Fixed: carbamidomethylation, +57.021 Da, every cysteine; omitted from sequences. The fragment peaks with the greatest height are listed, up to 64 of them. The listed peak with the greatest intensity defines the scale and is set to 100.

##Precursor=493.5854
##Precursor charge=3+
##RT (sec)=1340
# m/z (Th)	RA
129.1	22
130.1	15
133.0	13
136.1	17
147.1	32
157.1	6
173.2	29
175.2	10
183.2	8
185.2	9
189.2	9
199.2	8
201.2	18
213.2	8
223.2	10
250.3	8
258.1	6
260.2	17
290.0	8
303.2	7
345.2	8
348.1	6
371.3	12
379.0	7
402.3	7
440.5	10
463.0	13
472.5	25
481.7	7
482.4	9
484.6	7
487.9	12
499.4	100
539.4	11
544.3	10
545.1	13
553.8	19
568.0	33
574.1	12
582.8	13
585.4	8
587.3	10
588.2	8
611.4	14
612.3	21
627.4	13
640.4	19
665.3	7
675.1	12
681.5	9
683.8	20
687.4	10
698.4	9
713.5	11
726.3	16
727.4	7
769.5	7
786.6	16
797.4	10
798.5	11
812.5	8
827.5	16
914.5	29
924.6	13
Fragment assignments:
129.1: y1-H2O
133.0: a1
147.1: y1
258.1: b2
260.2: y2
345.2: b3
379.0: y10³⁺
440.5: y12³⁺
463.0: y8²⁺
487.9: prec-H2O³⁺
544.3: y5
553.8: b10²⁺
568.0: y10²⁺
611.4: y11²⁺
681.5: y6
798.5: b7
924.6: y8
Candidate peptides:
  CPSPINEHNGLIK (prob. 99%)
Modified residues: only the fixed ones | Calculated mass: 1477.7347 Da | Mass error: -0.3 ppm | Intensity explained: 28% | Bond coverage: 9 of 12 | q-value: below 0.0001

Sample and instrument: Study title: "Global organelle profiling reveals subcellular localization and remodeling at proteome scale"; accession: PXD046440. The study's record names Homo sapiens and Human coronavirus OC43. Experimental condition: strain: HEK293; material: cells. The sample was digested using trypsin. The mass spectrometer used was Orbitrap Fusion Lumos, with HCD as the fragmentation method. Expect fragment mass errors of up to 0.5 m/z.